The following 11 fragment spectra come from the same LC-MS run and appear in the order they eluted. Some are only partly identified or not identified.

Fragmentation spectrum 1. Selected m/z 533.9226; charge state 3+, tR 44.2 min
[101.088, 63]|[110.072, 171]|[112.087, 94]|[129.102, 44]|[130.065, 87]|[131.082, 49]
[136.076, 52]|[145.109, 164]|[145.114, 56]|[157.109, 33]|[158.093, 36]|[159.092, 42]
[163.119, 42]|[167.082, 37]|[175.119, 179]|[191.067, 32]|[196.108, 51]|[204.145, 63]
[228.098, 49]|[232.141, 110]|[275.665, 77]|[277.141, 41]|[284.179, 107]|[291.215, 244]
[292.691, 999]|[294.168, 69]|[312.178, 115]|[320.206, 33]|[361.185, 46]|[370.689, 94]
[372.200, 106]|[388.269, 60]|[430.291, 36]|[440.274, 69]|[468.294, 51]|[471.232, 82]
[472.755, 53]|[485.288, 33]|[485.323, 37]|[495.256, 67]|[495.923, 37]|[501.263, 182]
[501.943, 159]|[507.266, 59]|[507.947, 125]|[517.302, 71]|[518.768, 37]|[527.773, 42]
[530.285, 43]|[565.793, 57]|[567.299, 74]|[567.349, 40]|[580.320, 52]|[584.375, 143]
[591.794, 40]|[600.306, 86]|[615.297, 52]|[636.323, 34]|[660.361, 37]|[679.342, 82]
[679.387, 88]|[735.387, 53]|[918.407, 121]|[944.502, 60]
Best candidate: [iTRAQ4plex]-SAS[Phospho]WGSTDHRK[iTRAQ4plex] (confidence 98%)
PTMs: an iTRAQ 4-plex tag on the N-terminus, phosphorylation on S3 and an iTRAQ 4-plex tag on K11
Protein match: Protein FAM117A (Fam117a, Q7TNF9)
Organism: Mus musculus
Assigned peaks: {"y3^2": 292.691, "y1": 291.215, "precursor-H3PO4^3": 501.263, "imm(H)": 110.072, "cleaved tag": 145.109, "y3": 584.375, "b8-H3PO4": 918.407, "b1": 232.141, "y3-NH3^2": 284.179, "b3-H3PO4": 372.200, "imm(R-NH3)": 112.087, "y9-H3PO4^2": 600.306, "int. HR": 294.168, "a1": 204.145, "y7": 944.502, "y8^2": 565.793, "y7^2": 472.755, "b5-H3PO4": 615.297, "imm(W)": 159.092, "y3-NH3": 567.349, "y2-NH3": 430.291}

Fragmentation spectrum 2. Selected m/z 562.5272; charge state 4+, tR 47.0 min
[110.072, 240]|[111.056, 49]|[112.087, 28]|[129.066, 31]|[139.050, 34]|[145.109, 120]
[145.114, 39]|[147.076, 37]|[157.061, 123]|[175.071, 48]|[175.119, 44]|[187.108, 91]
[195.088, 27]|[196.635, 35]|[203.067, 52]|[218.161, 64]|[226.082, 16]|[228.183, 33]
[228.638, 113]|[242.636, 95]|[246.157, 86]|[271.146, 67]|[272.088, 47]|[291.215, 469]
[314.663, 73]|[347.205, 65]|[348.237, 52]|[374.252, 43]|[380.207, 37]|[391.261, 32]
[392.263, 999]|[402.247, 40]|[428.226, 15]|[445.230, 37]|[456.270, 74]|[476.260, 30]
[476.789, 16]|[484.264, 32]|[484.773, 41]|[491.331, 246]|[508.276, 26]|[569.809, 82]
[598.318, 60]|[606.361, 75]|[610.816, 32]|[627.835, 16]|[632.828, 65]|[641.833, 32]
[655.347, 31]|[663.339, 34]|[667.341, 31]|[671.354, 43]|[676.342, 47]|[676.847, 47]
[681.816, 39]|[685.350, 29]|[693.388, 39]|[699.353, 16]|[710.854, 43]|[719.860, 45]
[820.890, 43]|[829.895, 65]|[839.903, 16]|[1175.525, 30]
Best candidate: [iTRAQ4plex]-TTHGSALRTS[Phospho]GSSSSDVTK[iTRAQ4plex] (confidence 65%); alternatively [iTRAQ4plex]-TTHGSALRT[Phospho]SGSSSSDVTK[iTRAQ4plex] (confidence 30%)
Positional isomers that this scan does not fully resolve.
Protein match: Cytospin-B (Specc1, Q5SXY1)
Organism: Mus musculus
Assigned peaks (top candidate): {"y2": 392.263, "y1": 291.215, "y3": 491.331, "imm(H)": 110.072, "int. SS-H2O": 157.061, "cleaved tag": 145.109, "b3^2": 242.636, "b1": 246.157, "b10-H3PO4^2": 569.809, "y4": 606.361, "a3": 456.270, "b5^2": 314.663, "b4^2": 271.146, "b16-H3PO4^2": 829.895, "b2": 347.205, "a1": 218.161, "b11-H3PO4^2": 598.318, "int. SD": 203.067, "int. SS": 175.071, "y2-H2O": 374.252, "b8^2": 484.773, "b12-H2O^2": 681.816, "y5": 693.388, "int. SS-CO": 147.076, "y2^2": 196.635, "b3": 484.264, "b12-H3PO4^2": 641.833, "b8-NH3^2": 476.260, "b13-H3PO4^2": 685.350, "imm(R-NH3)": 112.087, "int. HG": 195.088, "b6": 699.353}

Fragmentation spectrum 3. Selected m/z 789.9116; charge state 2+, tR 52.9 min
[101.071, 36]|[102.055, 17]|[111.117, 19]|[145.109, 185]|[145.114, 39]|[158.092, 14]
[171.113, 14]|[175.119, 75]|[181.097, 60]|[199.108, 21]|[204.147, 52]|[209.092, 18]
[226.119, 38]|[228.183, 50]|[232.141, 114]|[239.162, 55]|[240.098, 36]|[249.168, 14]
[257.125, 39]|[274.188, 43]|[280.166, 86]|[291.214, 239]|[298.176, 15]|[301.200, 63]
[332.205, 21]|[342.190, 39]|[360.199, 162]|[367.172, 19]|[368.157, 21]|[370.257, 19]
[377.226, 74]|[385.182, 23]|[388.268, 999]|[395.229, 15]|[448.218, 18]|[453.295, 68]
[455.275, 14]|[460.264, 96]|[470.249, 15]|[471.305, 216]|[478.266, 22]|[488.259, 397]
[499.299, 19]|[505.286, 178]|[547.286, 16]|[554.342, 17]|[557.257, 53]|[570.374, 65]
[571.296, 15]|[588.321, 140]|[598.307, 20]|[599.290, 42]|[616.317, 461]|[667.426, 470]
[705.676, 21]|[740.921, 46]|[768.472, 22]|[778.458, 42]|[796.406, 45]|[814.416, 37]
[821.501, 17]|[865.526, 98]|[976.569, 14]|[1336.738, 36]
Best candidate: [iTRAQ4plex]-SQQQPTPVT[Phospho]PK[iTRAQ4plex] (confidence 99%)
PTMs: an iTRAQ 4-plex tag on the N-terminus, phosphorylation on T9 and an iTRAQ 4-plex tag on K11
Protein match: Histone acetyltransferase KAT7 (Kat7, Q5SVQ0)
Organism: Mus musculus
Assigned peaks: {"y2": 388.268, "y5-H3PO4": 667.426, "b4": 616.317, "b3": 488.259, "y1": 291.214, "y3-H3PO4": 471.305, "cleaved tag": 145.109, "b2": 360.199, "a4": 588.321, "b1": 232.141, "y7-H3PO4": 865.526, "a3": 460.264, "int. TPV-H2O": 280.166, "y4-H3PO4": 570.374, "int. PT-H2O": 181.097, "a1": 204.147, "precursor-H3PO4^2": 740.921, "b6-H2O": 796.406, "y1-NH3": 274.188, "b4-NH3": 599.290, "int. QQ": 257.125, "b2-H2O": 342.190, "int. QP": 226.119, "b6": 814.416, "imm(Q)": 101.071, "int. QQQ": 385.182, "y6-H3PO4": 768.472, "int. PT": 199.108, "a2": 332.205, "b4-H2O": 598.307, "y2-H2O": 370.257, "b3-H2O": 470.249, "int. PTPV": 395.229, "int. TPV": 298.176, "int. PT-CO": 171.113}

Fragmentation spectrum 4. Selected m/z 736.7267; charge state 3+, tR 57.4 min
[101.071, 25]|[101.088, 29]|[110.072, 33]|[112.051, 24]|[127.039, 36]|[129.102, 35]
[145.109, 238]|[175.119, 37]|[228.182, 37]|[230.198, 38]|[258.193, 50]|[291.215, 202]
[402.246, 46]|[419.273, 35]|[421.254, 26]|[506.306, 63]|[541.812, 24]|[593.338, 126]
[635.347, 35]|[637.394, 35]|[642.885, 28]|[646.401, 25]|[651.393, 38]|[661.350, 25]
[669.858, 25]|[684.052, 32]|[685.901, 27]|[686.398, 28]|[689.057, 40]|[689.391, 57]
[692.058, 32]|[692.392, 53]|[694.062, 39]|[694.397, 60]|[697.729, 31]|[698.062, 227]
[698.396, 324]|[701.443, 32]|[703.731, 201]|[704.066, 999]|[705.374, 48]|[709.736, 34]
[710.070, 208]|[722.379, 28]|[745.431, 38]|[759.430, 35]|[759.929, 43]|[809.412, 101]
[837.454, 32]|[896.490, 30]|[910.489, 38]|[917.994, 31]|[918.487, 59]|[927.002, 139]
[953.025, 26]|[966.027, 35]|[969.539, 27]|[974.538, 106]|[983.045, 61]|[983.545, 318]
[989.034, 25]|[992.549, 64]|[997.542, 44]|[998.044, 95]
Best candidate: [iTRAQ4plex]-LSSLRAS[Phospho]TSK[iTRAQ4plex]SESSQK[iTRAQ4plex] (confidence 95%)
PTMs: an iTRAQ 4-plex tag on the N-terminus, phosphorylation on S7, an iTRAQ 4-plex tag on K10 and an iTRAQ 4-plex tag on K16
Protein match: Small ribosomal subunit protein eS6 (Rps6, P62754)
Organism: Mus musculus
Assigned peaks: {"precursor-H3PO4^3": 704.066, "cleaved tag": 145.109, "y1": 291.215, "y15-H3PO4^2": 927.002, "y4": 593.338, "y6": 809.412, "y3": 506.306, "b1": 258.193, "y11-H3PO4^2": 705.374, "y2-NH3": 402.246, "b12-H3PO4^2 isotope": 759.929, "b10-H3PO4^2": 651.393, "a1": 230.198, "b15-H3PO4^2": 910.489, "b12-H3PO4^2": 759.430, "y2": 419.273, "y9^2": 635.347, "b5": 701.443, "y5": 722.379, "b7-H3PO4^2": 421.254, "imm(Q)": 101.071, "y10-H3PO4^2": 669.858}

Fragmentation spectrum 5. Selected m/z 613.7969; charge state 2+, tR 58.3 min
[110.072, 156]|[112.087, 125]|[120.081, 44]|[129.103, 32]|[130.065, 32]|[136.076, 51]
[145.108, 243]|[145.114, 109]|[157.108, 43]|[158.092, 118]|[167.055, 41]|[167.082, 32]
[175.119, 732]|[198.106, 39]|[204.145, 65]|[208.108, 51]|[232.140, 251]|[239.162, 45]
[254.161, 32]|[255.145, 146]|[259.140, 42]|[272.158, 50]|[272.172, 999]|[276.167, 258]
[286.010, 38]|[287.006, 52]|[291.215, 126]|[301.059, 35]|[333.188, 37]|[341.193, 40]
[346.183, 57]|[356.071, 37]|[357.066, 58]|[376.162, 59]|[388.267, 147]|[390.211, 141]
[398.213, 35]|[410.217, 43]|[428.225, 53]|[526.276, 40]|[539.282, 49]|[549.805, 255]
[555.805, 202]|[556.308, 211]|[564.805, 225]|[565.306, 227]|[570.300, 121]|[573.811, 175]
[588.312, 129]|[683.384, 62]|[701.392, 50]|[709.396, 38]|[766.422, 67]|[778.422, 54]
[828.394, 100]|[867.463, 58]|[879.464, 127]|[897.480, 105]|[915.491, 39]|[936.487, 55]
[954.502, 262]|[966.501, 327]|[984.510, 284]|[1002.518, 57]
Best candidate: [iTRAQ4plex]-STGPTLSS[Phospho]PR (confidence 98%)
PTMs: an iTRAQ 4-plex tag on the N-terminus and phosphorylation on S8
Protein match: E3 ubiquitin-protein ligase UHRF1 (Uhrf1, Q8VDF2)
Organism: Mus musculus
Assigned peaks: {"y2": 272.172, "y1": 175.119, "b9-H3PO4": 954.502, "b1": 232.140, "cleaved tag": 145.108, "precursor-H3PO4^2 isotope": 565.306, "precursor-H3PO4^2": 564.805, "y2-NH3": 255.145, "b3": 390.211, "b5": 588.312, "imm(R-NH3)": 112.087, "b5-H2O": 570.300, "y1-NH3": 158.092, "y9-H3PO4": 897.480, "a1": 204.145, "b6-H2O": 683.384, "y4-H3PO4": 428.225, "b6": 701.392, "y1-H2O": 157.108, "y3-H3PO4": 341.193, "b2": 333.188, "y2-H2O": 254.161}

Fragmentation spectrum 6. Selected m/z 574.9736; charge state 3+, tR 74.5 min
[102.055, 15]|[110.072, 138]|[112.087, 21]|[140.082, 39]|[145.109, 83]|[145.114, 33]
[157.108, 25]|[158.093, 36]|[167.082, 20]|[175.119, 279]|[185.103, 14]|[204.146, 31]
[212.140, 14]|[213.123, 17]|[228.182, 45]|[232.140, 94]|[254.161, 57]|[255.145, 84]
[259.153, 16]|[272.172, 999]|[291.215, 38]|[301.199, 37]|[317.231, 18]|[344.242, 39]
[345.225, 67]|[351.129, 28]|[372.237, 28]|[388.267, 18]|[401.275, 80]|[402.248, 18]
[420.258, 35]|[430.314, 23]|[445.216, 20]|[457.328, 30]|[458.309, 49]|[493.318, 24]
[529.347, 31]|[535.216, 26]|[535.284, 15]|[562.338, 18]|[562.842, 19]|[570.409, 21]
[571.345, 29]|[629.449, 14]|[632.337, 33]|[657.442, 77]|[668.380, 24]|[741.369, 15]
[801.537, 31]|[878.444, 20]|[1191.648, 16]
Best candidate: [iTRAQ4plex]-SILAK[iTRAQ4plex]PSSS[Phospho]PDPR (confidence 75%); alternatively [iTRAQ4plex]-SILAK[iTRAQ4plex]PSS[Phospho]SPDPR (confidence 20%)
Positional isomers that this scan does not fully resolve.
Protein match: Death-inducer obliterator 1 (Dido1, Q8C9B9)
Organism: Mus musculus
Assigned peaks (top candidate): {"y2": 272.172, "y1": 175.119, "b1": 232.140, "y2-NH3": 255.145, "cleaved tag": 145.109, "b5^2": 401.275, "b2": 345.225, "y2-H2O": 254.161, "b3": 458.309, "int. AK[iTRAQ4plex]": 344.242, "y1-NH3": 158.093, "b4": 529.347, "b5": 801.537, "a1": 204.146, "int. LAK[iTRAQ4plex]": 457.328, "b9-H3PO4^2": 571.345, "y1-H2O": 157.108, "b7^2": 493.318, "a3": 430.314, "imm(R-NH3)": 112.087, "int. ILAK[iTRAQ4plex]": 570.409, "a2": 317.231}

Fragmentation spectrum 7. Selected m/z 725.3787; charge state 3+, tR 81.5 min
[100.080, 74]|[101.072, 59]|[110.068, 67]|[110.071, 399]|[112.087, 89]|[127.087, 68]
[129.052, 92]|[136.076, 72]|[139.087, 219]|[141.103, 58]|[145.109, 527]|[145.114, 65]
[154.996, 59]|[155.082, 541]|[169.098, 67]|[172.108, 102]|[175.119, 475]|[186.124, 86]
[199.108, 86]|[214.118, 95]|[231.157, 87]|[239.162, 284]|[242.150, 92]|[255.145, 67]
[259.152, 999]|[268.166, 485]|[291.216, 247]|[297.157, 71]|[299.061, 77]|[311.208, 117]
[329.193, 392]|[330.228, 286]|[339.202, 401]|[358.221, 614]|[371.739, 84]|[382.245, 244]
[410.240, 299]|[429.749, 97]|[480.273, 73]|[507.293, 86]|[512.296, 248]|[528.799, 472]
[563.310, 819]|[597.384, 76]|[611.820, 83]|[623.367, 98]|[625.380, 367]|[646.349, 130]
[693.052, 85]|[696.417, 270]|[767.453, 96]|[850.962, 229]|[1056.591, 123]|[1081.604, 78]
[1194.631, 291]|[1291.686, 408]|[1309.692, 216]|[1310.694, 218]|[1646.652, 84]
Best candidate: [iTRAQ4plex]-NVPGLAAPSS[Phospho]PTQK[iTRAQ4plex]EGPR (confidence 90%); alternatively [iTRAQ4plex]-NVPGLAAPS[Phospho]SPTQK[iTRAQ4plex]EGPR (confidence 5%)
Positional isomers that this scan does not fully resolve.
PTMs: an iTRAQ 4-plex tag on the N-terminus, phosphorylation on S10 and an iTRAQ 4-plex tag on K14
Protein match: Serine/threonine-protein phosphatase 6 regulatory subunit 2 (Ppp6r2, Q8R3Q2)
Organism: Mus musculus
Assigned peaks (top candidate): {"b1": 259.152, "y9-H3PO4^2": 563.310, "b2": 358.221, "int. PG": 155.082, "cleaved tag": 145.109, "int. PGL": 268.166, "y1": 175.119, "y8^2": 528.799, "int. PGLA": 339.202, "y3": 329.193, "b5": 625.380, "int. PGLAA": 410.240, "a2": 330.228, "b6": 696.417, "b4": 512.296, "y11-H3PO4 isotope": 1310.694, "y11-H3PO4": 1309.692, "y8": 1056.591, "y6^2": 429.749, "b7": 767.453, "int. GLA": 242.150, "imm(R-NH3)": 112.087, "a1": 231.157, "int. PGLAAP": 507.293, "int. PT": 199.108, "a5": 597.384, "y7^2": 480.273, "int. PG-CO": 127.087, "int. AP": 169.098, "y2-NH3": 255.145, "imm(Q)": 101.072, "int. AP-CO": 141.103}

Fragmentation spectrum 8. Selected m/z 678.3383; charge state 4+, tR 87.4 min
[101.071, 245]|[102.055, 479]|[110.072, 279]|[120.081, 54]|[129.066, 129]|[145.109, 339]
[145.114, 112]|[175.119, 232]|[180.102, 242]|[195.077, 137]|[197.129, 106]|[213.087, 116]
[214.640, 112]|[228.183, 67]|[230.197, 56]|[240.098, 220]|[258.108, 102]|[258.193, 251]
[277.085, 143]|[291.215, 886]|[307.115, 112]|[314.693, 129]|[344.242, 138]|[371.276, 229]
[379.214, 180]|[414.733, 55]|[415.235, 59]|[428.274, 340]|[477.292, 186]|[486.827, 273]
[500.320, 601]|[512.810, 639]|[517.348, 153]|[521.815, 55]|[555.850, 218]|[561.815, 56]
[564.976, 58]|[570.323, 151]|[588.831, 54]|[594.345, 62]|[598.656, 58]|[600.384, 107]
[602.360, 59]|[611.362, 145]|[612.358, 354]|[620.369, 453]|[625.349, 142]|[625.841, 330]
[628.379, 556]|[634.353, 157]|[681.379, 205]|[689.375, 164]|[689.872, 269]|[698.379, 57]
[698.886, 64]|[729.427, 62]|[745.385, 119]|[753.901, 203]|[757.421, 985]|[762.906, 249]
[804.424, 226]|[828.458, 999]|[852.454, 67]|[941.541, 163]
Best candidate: [iTRAQ4plex]-LLEQEALM[Oxidation]EQQDAK[iTRAQ4plex]S[Phospho]PSHK[iTRAQ4plex] (confidence 90%)
PTMs: an iTRAQ 4-plex tag on the N-terminus, oxidation on M8, an iTRAQ 4-plex tag on K14, phosphorylation on S15 and an iTRAQ 4-plex tag on K19
Protein match: Formin-like protein 2 (Fmnl2, A2APV2)
Organism: Mus musculus
Assigned peaks: {"b6": 828.458, "b5": 757.421, "y1": 291.215, "y7-H3PO4^2": 512.810, "b3": 500.320, "b4": 628.379, "imm(E)": 102.055, "y4": 612.358, "y2": 428.274, "cleaved tag": 145.109, "imm(H)": 110.072, "b1": 258.193, "y11-H3PO4^2": 762.906, "imm(Q)": 101.071, "b2": 371.276, "int. EQ-H2O": 240.098, "y5-H3PO4": 681.379, "y6-H3PO4^2": 477.292, "b7": 941.541, "y9-H3PO4^2": 634.353, "y8-H3PO4^2": 570.323, "int. M[Oxidation]E": 277.085, "int. AK[iTRAQ4plex]": 344.242, "y2^2": 214.640, "a4": 600.384, "int. EQ": 258.108, "y10-H3PO4^2 isotope": 698.886, "y4-H2O": 594.345, "a5": 729.427, "y10-H3PO4^2": 698.379, "a1": 230.197}

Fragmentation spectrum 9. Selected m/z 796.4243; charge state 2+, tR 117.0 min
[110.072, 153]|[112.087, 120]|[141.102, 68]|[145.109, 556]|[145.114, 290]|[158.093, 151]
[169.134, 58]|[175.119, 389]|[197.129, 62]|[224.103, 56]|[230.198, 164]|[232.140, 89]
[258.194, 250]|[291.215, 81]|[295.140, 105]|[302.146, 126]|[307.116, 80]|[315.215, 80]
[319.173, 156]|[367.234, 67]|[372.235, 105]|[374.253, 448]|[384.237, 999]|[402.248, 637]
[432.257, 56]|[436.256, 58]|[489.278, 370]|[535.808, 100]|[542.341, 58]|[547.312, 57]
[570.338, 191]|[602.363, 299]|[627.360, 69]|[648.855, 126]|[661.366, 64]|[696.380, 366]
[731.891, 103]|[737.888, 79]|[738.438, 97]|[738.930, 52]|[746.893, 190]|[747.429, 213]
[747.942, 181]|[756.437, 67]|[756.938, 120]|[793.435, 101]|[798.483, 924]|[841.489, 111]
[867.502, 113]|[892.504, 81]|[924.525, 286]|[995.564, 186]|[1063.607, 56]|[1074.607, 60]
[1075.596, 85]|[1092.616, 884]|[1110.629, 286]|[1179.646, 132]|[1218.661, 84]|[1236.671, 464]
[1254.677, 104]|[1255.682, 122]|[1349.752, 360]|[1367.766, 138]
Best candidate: [iTRAQ4plex]-LGSPAGS[Phospho]PVLGISGR (confidence 99%)
PTMs: an iTRAQ 4-plex tag on the N-terminus and phosphorylation on S7
Protein match: Diacylglycerol kinase theta (Dgkq, Q6P5E8)
Organism: Mus musculus
Assigned peaks: {"b3-H2O": 384.237, "y8": 798.483, "y12-H3PO4": 1092.616, "b3": 402.248, "cleaved tag": 145.109, "y14-H3PO4": 1236.671, "a3": 374.253, "y1": 175.119, "y5": 489.278, "b7-H3PO4": 696.380, "y6": 602.363, "y10-H3PO4": 924.525, "b1": 258.194, "precursor-H3PO4^2": 747.429, "b5": 570.338, "y11-H3PO4": 995.564, "a1": 230.198, "y3": 319.173, "y1-NH3": 158.093, "y13-H3PO4": 1179.646, "y3-NH3": 302.146, "imm(R-NH3)": 112.087, "y9-H3PO4": 867.502, "b8-H3PO4": 793.435, "y2": 232.140, "b9-H3PO4": 892.504, "b2": 315.215, "b6": 627.360, "int. PVLG": 367.234, "int. PV": 197.129, "int. PV-CO": 169.134, "a5": 542.341, "y4": 432.257}

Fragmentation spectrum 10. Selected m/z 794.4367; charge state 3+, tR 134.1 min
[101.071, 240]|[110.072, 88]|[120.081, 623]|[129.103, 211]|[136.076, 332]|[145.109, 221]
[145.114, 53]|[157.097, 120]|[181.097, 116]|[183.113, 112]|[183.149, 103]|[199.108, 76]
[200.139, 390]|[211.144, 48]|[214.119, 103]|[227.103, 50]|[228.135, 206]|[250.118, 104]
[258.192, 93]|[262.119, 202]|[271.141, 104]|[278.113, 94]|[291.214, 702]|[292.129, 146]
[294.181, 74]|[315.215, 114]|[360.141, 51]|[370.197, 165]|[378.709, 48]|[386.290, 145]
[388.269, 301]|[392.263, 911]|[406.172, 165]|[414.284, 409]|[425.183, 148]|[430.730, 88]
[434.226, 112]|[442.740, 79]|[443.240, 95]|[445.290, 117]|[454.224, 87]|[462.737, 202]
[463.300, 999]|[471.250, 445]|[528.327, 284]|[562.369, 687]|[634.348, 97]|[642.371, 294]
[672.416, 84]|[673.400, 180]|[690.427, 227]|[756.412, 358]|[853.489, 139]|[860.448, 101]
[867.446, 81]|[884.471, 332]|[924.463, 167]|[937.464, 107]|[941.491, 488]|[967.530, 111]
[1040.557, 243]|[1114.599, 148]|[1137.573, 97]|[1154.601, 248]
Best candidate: [iTRAQ4plex]-LGVNNNQGVNIFNYQVATK[iTRAQ4plex] (confidence 99%)
PTMs: an iTRAQ 4-plex tag on the N-terminus and an iTRAQ 4-plex tag on K19
Protein match: Rabankyrin-5 (Ankfy1, Q810B6)
Organism: Mus musculus
Assigned peaks: {"y3": 463.300, "y2": 392.263, "y1": 291.214, "y4": 562.369, "imm(F)": 120.081, "b8": 941.491, "b3": 414.284, "int. NI-CO": 200.139, "b6": 756.412, "imm(Y)": 136.076, "b7": 884.471, "b5": 642.371, "b4": 528.327, "b10": 1154.601, "b9": 1040.557, "imm(Q)": 101.071, "y5": 690.427, "cleaved tag": 145.109, "int. GV-CO": 129.103, "int. NI": 228.135, "int. FN": 262.119, "y5-NH3": 673.400, "b8-NH3": 924.463, "int. NYQ": 406.172, "y8": 1114.599, "int. FNY": 425.183, "int. YQ": 292.129, "a3": 386.290, "y6": 853.489, "int. GV": 157.097, "y3-H2O": 445.290, "b2": 315.215, "y7": 967.530, "int. NY-CO": 250.118, "int. GVN": 271.141, "int. VN": 214.119, "b10-NH3": 1137.573, "int. NY": 278.113, "b1": 258.192, "y5-H2O": 672.416, "b7-NH3": 867.446}

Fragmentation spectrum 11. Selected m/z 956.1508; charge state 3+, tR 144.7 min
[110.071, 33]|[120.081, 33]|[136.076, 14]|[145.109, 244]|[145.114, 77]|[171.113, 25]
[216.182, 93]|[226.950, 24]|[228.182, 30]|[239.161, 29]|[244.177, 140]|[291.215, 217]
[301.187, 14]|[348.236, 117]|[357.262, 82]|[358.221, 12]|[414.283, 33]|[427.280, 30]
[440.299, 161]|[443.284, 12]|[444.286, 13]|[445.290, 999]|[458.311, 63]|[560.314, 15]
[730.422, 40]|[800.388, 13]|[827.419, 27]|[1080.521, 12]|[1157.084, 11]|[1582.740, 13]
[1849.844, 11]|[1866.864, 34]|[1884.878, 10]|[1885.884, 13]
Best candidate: [iTRAQ4plex]-VLTPTQVMNRPSSIS[Phospho]WDGLDPGK[iTRAQ4plex] (confidence 35%); alternatively [iTRAQ4plex]-VLTPTQVMNRPSS[Phospho]ISWDGLDPGK[iTRAQ4plex] (confidence 25%); alternatively [iTRAQ4plex]-VLTPTQVMNRPS[Phospho]SISWDGLDPGK[iTRAQ4plex] (confidence 20%); alternatively [iTRAQ4plex]-VLTPT[Phospho]QVMNRPSSISWDGLDPGK[iTRAQ4plex] (confidence 10%)
Positional isomers that this scan does not fully resolve.
Protein match: Phosphatidylethanolamine-binding protein 1 (Pebp1, P70296)
Organism: Mus musculus
Assigned peaks (top candidate): {"y3": 445.290, "cleaved tag": 145.109, "y1": 291.215, "b3-H2O": 440.299, "b1": 244.177, "y2": 348.236, "a1": 216.182, "b2": 357.262, "b3": 458.311, "y6": 730.422, "y3-H2O": 427.280, "int. GL": 171.113, "y4": 560.314, "y13": 1582.740}

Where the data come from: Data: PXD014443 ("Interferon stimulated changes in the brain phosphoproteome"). The sample comes from Mus musculus. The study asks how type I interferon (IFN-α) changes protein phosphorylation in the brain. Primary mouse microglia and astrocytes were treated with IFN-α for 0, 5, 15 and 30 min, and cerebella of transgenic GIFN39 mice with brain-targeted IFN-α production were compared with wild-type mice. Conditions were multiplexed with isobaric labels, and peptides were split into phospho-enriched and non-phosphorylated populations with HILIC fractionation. Conditions of this sample: material: primary astrocytes; extract: singly phosphorylated peptides; fraction: 2. Peptides were produced with trypsin as the protease. For these measurements the instrument was Q Exactive.